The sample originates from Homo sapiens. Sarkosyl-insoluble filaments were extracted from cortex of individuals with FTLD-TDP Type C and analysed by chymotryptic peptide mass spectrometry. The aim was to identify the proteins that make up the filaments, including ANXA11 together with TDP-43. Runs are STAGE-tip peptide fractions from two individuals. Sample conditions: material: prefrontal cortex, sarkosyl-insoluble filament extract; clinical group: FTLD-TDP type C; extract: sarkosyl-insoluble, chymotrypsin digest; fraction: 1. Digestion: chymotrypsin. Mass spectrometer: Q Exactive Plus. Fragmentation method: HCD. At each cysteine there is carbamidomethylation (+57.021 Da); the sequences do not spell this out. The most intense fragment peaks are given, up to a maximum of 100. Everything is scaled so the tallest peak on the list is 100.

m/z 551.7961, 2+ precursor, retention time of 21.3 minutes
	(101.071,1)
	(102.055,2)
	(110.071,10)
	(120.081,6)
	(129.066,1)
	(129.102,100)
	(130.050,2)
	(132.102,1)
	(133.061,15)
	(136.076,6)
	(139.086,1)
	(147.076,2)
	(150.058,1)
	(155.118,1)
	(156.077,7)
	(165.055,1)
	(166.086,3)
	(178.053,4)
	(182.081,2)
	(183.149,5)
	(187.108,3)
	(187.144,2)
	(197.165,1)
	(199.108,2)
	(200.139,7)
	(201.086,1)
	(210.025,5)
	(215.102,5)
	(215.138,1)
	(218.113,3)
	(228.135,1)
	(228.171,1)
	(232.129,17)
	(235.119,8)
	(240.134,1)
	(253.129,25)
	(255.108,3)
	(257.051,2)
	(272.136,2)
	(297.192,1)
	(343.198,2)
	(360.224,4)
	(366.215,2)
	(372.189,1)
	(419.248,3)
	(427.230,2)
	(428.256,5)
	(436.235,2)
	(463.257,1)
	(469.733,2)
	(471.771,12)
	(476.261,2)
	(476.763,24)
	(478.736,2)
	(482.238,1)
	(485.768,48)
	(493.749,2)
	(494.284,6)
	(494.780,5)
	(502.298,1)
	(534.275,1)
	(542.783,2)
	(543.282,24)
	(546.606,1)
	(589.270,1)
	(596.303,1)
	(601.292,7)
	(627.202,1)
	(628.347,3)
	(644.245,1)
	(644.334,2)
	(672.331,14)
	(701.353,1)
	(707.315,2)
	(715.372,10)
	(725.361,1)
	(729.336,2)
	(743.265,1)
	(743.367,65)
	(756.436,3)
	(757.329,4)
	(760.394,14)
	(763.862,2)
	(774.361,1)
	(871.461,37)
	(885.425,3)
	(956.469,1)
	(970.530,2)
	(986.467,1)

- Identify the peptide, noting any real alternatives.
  {"DRLSEAAKVN": "99%"}

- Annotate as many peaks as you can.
  743.367 is b7, 485.768 is b9++, 871.461 is b8, 543.282 is prec-NH3++, 476.763 is b9-H2O++, 232.129 is y2, 133.061 is y1, 672.331 is b6, 715.372 is a7, 200.139 is internal-AK, 601.292 is b5, 494.284 is y9++, 215.102 is y2-NH3, 360.224 is y3, 255.108 is b2-NH3, 102.055 is immonium E, 436.235 is b8++, 272.136 is b2, 970.530 is b9, 427.230 is b8-H2O++, 644.334 is a6, 343.198 is y3-NH3, 372.189 is b7++, 701.353 is y7-NH3, 502.298 is y5, 725.361 is b7-H2O, 228.171 is internal-KV, 201.086 is internal-EA

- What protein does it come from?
  Neurofilament heavy polypeptide (NEFH, P12036), residues 298 to 307.

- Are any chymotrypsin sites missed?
  It contains 1, located after L3.

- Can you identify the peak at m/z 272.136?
  m/z: 272.136 | Ion: b2 | Description: the first 2 residues (DR), charge 1+